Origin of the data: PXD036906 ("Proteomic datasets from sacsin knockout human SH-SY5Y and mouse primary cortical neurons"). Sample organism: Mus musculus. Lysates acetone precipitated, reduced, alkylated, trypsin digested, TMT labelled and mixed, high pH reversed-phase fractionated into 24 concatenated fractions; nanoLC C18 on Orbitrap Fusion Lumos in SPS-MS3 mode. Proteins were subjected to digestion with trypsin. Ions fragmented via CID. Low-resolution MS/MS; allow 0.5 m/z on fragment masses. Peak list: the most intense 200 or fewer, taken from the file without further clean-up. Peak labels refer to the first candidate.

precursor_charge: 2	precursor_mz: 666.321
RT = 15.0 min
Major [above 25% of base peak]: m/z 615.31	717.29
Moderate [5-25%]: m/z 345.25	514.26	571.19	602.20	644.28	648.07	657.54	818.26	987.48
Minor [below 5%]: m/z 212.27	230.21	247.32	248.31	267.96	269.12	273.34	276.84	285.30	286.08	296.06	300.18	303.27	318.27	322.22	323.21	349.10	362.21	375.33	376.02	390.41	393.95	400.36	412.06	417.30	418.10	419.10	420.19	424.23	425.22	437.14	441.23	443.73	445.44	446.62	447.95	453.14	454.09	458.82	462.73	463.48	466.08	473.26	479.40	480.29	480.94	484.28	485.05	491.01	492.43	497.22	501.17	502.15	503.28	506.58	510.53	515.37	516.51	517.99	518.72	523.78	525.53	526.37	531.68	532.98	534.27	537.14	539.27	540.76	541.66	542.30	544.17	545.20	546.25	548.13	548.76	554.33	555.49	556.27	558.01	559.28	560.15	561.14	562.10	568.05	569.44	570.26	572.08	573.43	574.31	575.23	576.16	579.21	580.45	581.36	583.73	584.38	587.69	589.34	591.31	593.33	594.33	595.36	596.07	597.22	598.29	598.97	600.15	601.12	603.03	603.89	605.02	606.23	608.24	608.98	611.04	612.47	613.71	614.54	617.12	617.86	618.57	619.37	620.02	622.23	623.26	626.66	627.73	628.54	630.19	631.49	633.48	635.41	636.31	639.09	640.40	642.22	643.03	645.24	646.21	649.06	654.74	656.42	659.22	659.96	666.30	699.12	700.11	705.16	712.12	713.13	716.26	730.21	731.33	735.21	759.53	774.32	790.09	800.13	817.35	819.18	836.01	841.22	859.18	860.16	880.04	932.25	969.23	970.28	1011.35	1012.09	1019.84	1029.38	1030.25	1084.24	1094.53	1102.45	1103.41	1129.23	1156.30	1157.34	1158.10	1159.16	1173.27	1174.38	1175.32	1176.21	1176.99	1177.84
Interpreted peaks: 514.26 [y4], 615.31 [y5], 730.21 [y6], 987.48 [y8], 345.25 [b1], 602.20 [b3], 717.29 [b4], 818.26 [b5], 1157.34 [b8], 657.54 [p-H2O 2+], 515.37 [y4 13C], 603.03 [b3 13C], 731.33 [y6 13C], 819.18 [b5 13C]
Proposed peptide: (tmt)-DQEDTPNQR
How sure: very high
PTMs: a TMT 6/10/11-plex tag on the N-terminus; Elemental formula: C50[13C]4H87N16[15N]O22; Calculated monoisotopic mass: 1330.6316 Da; Backbone bonds with an ion: 5 of 8; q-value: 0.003; From protein: Terminal uridylyltransferase 7 (Tut7, Q5BLK4); Observed mass: 1330.627 Da